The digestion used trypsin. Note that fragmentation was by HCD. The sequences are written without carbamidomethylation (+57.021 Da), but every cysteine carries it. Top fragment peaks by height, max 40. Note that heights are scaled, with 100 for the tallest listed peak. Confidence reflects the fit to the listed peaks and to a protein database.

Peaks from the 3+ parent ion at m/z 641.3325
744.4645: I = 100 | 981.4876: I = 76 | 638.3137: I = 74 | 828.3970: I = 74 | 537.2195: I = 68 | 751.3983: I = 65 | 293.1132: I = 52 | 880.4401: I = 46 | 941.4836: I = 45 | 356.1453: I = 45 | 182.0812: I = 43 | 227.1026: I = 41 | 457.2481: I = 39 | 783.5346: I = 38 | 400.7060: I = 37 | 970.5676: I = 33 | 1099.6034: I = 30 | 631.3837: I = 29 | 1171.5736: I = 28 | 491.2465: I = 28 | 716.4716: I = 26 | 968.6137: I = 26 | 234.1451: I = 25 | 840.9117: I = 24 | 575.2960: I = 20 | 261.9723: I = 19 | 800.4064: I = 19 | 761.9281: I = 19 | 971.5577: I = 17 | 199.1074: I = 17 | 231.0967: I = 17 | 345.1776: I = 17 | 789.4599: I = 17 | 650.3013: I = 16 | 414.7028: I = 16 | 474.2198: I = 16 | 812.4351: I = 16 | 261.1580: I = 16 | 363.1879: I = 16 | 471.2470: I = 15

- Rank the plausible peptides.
  LQDREWLTELFQQ(+0.98)SK
Reliability: strong, 95%

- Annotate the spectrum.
  - TE internal, 231.0967
- y2, 234.1451
- LF internal, 261.1580
- y3-H2O, 345.1776
- y3, 363.1879
- b6++, 414.7028
- b7++, 471.2470
- y4-NH3, 474.2198
- y4, 491.2465
- y5, 638.3137
- y6, 751.3983
- a6, 800.4064
- b6, 828.3970
- y13++, 840.9117
- y7, 880.4401
- b7, 941.4836
- y8, 981.4876
- b9, 1171.5736

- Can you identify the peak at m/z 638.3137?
  The ion at m/z 638.3137 is y5, corresponding to the last 5 residues (FQQSK), charge 1+.

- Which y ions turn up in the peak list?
  y2, y3, y4, y5, y6, y7, y8 and y13.

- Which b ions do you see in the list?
  b6, b7 and b9.

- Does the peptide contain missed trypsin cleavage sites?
  Missed cleavage count: 1; located after R4.